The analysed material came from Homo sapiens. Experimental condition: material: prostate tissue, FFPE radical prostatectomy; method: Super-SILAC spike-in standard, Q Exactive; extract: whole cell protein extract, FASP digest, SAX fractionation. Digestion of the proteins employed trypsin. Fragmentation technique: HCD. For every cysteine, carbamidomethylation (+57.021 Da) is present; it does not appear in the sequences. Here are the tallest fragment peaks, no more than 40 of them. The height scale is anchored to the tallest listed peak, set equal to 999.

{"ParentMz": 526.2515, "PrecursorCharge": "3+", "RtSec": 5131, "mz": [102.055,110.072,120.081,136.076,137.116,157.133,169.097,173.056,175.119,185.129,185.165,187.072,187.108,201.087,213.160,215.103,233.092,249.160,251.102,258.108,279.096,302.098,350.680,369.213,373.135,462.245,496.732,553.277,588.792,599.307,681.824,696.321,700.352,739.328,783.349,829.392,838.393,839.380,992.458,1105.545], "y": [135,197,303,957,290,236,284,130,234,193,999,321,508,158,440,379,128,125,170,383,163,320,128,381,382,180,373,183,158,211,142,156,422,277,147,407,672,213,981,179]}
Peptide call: VN(deam)GEAIYETHTWR
Conf.: 99%
Modifications: deamidation on N2
Chemical formula: C70H101N19O23
Error: +0.6 ppm
Intensity explained: 62%
Backbone bonds with an ion: 9 of 12
Species: Homo sapiens
Observed mass: 1575.733 Da
Order not shown by the fragments: V1-N2, G3-E4, T11-W12
Ions assigned: y7 at 992.46, Y immonium at 136.08, a2 at 187.11, y5 at 700.35, y6 at 829.39, int(GEA) at 258.11, int(N(deam)GEA) at 373.14, b2 at 215.10, y7^2 at 496.73, int(GE) at 187.07, int(N(deam)GE) at 302.10, int(AI-CO) at 157.13, y1 at 175.12, y4 at 599.31, H immonium at 110.07, int(AI) at 185.13, y8^2 at 553.28, y3 at 462.25, y8 at 1105.55, y9^2 at 588.79, int(EA) at 201.09, y11^2 at 681.82, E immonium at 102.06, int(N(deam)G) at 173.06, y5^2 at 350.68